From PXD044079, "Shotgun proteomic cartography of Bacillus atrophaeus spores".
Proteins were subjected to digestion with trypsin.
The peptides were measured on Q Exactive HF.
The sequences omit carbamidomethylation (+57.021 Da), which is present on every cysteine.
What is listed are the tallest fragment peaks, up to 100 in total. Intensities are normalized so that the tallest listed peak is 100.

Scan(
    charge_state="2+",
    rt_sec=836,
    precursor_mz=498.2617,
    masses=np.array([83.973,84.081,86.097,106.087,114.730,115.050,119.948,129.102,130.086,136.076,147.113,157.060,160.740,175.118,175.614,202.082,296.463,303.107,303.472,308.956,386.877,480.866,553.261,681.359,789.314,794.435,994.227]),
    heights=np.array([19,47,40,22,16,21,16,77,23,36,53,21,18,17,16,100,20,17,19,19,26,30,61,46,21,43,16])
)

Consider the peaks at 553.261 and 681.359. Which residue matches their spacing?
Observed difference: 128.098. Matching residue: lysine (K). Residue mass: 128.095.

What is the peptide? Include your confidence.
SNLKENYK
Confidence: very strong

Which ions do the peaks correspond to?
202.08 is b2 | 129.10 is y1-H2O | 553.26 is y4 | 147.11 is y1 | 84.08 is immonium K-NH3 | 681.36 is y5 | 794.44 is y6 | 86.10 is immonium L/I | 136.08 is immonium Y | 130.09 is y1-NH3